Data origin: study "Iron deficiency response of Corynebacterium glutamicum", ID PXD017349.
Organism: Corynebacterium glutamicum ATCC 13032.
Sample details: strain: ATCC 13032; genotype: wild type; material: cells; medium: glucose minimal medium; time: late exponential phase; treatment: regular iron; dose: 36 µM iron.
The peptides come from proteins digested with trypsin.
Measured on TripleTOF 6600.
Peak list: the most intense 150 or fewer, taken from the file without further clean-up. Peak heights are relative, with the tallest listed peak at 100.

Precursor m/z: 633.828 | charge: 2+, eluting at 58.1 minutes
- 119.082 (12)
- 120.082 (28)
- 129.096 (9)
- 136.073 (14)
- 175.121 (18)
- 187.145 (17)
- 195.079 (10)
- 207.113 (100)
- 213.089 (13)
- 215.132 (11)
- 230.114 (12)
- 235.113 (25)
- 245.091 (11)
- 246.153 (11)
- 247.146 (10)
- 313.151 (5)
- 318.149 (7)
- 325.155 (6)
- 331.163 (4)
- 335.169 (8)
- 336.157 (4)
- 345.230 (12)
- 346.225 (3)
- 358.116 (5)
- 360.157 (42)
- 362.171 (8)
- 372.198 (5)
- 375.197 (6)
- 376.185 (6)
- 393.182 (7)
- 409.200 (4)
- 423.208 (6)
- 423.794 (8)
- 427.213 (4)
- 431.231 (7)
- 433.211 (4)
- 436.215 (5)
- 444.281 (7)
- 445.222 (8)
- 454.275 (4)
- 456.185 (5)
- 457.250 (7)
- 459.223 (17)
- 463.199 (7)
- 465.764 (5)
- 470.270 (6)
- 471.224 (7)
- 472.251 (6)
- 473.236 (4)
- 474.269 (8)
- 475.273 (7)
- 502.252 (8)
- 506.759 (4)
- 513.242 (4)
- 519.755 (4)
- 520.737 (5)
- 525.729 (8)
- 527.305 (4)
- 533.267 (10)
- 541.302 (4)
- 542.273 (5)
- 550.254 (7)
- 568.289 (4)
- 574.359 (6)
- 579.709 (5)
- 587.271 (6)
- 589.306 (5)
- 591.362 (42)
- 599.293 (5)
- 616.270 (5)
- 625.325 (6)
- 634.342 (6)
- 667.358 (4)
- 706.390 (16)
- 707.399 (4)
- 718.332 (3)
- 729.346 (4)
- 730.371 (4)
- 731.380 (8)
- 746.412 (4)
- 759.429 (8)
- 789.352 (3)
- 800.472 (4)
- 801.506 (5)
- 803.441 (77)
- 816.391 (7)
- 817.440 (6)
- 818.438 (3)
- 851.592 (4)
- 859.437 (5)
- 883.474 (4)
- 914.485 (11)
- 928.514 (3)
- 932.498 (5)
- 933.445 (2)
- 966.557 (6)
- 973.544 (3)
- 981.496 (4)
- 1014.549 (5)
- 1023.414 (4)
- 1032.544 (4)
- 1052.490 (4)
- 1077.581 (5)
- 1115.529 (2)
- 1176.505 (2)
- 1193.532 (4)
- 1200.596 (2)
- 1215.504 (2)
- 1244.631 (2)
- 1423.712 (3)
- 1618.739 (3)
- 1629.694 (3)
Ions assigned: y1 at 175.121, y2 at 246.153, y3 at 345.230, y5 at 591.362, y6 at 706.390, y7 at 803.441, y9 at 1032.544, b3 at 336.157, y8-NH3 at 914.485, y8-H2O^2 at 457.250, y9-H2O at 1014.549, b3-H2O at 318.149, a2 at 207.113, parent-NH3^2 at 625.325, internal-PDF at 360.157, internal-DFV at 362.171, internal-PDFV at 459.223, Imm-F at 120.082, y6 iso1 at 707.399
Assignment: SFTQPDFVVAR - 99%
Calculated monoisotopic mass: 1265.6404 Da
Intensity explained: 43%
Protein match: Glutamate--tRNA ligase (gltX, Q8NQX9)
Location: 176-186
Residues whose order the peaks leave open: S1-F2, F7-V8